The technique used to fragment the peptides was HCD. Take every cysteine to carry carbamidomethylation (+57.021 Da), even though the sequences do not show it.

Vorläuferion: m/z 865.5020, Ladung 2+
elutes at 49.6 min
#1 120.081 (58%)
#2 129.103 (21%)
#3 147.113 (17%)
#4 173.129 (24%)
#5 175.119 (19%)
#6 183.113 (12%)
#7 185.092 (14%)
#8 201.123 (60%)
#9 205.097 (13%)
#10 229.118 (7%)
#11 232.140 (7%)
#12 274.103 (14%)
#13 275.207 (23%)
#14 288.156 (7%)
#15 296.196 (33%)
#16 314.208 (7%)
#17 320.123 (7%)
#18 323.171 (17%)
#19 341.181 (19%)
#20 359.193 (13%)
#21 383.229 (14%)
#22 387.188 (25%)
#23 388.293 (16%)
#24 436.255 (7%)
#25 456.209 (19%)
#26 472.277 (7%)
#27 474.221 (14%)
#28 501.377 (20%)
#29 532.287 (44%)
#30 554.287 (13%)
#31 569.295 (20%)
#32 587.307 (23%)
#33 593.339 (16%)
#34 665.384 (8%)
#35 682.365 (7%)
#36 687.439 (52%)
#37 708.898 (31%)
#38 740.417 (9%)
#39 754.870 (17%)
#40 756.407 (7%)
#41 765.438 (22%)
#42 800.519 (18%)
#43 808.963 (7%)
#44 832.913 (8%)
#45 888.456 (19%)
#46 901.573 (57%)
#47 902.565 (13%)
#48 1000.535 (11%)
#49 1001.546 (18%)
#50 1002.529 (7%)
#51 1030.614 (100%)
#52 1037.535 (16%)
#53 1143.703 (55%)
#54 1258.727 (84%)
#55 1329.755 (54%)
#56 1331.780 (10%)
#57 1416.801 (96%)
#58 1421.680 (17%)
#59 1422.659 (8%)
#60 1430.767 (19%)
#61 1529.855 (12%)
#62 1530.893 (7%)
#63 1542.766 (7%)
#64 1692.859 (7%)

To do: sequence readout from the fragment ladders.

Precursor neutral mass is 1728.989 Da (m/z 865.5020, charge state 2+).

Series: y; read from: C-terminus; start: water plus a proton (19.018):
y1 147.113: +128.095 = K
y2 275.207: +128.094 = K
y3 388.293: +113.086 = L/I
y4 501.377: +113.084 = L/I
y(n) 687.439: +186.062 = a gap that may be W, or A + D, or E + G (this step gives no order)
y(n) 800.519: +113.080 = L/I
y(n) 901.573: +101.054 = T
y(n) 1030.614: +129.041 = E
y(n) 1143.703: +113.089 = L/I
y(n) 1258.727: +115.024 = D
y(n) 1329.755: +71.028 = A
y(n) 1416.801: +87.046 = S
Gap between the last y ion and the whole peptide (MH+): 313.20 = a gap that this step does not resolve

Start at 1.007 (a proton) and follow the b series from the N-terminus:
b2 201.123: +200.116 = a gap that may be L/I + S, or T + V (this step gives no order)
b3 314.208: +113.085 = L/I
b5 472.277: +158.069 = a gap that may be A + S, or G + T (this step gives no order)
b6 587.307: +115.030 = D

So far the sequence reads {200.116}LSADLETL{186.062}LLKK, with masses in place of the unread parts. Read L as L or I.

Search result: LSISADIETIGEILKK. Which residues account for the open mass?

Gap 200.116 -> LS (200.116)
Gap 186.062 -> GE (186.064)
Calculated mass 1728.987 Da; observed 1728.989 Da.

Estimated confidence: secure, 99%
Ions assigned: y9 at 1030.614 | y13 at 1416.801 | y11 at 1258.727 | b2 at 201.123 | y8 at 901.573 | y10 at 1143.703 | y12 at 1329.755 | y6 at 687.439 | b3-H2O at 296.196 | y13++ at 708.898 | internal ISAD at 387.188 | a2 at 173.129 | y2 at 275.207 | b6 at 587.307 | y14++ at 765.438 | y1-H2O at 129.103 | y4 at 501.377 | b6-H2O at 569.295 | y7 at 800.519 | y1 at 147.113 | y3 at 388.293 | b4-H2O at 383.229 | internal SAD at 274.103 | internal SISA at 359.193 | b2-H2O at 183.113 | y12++ at 665.384 | b5 at 472.277 | internal SIS at 288.156 | y15++ at 808.963 | b3 at 314.208 | internal DI at 229.118